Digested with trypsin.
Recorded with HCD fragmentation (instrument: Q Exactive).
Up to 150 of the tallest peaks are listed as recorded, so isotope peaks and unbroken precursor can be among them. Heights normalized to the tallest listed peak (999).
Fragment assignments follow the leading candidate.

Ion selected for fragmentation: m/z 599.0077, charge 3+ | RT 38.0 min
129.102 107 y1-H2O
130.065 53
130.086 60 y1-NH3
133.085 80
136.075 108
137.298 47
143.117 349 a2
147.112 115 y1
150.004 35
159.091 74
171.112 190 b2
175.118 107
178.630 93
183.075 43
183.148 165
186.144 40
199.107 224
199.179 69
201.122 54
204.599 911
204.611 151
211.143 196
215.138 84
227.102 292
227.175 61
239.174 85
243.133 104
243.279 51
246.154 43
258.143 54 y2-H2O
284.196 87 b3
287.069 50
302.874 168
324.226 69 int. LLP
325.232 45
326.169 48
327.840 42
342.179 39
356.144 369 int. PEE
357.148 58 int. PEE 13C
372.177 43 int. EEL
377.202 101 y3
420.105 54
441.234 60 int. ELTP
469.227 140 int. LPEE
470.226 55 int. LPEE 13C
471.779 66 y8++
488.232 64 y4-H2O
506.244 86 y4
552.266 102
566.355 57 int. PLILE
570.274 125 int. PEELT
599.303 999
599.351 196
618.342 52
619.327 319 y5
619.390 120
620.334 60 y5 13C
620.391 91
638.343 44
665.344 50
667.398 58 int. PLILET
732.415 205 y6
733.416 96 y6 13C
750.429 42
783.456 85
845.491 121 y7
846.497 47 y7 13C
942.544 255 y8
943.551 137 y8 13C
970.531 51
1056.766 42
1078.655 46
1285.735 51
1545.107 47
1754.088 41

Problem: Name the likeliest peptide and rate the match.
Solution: GLLPEELTPLILETQ[Deamidated]K (high, 98%)

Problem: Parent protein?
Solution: Electron transfer flavoprotein subunit alpha, mitochondrial (Etfa, Q99LC5), residues 86 to 101.

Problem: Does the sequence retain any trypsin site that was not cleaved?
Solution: There are none.